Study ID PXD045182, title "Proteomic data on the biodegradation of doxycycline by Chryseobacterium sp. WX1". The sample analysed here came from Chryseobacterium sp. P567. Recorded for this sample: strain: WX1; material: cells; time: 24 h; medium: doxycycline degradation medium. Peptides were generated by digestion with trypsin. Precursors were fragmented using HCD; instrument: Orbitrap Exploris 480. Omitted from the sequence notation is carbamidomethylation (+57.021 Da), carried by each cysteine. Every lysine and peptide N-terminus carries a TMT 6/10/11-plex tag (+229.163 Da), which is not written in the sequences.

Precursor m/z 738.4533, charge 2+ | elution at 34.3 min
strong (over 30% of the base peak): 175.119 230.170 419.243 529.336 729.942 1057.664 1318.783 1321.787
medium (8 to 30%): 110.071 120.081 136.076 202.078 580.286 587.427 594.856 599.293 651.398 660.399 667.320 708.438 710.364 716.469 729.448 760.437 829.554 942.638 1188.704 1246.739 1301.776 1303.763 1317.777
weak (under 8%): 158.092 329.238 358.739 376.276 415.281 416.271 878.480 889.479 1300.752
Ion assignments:
175.119  y1
419.243  y3
760.437  y6
889.479  y7
587.427  b1
716.469  b2
829.554  b3
942.638  b4
1057.664  b5
529.336  b5²⁺
1188.704  b6
594.856  b6²⁺
651.398  b7²⁺
158.092  y1-NH3
729.448  parent-H2O²⁺
729.942  parent-NH3²⁺
230.170  tag ion
Candidates:
1. KEIIDMLR	0.99
Chemical formula: C60[13C]8H120N14[15N]2O17S; Bonds covered: 7 of 7; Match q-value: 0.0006; Residues the ladder does not order: none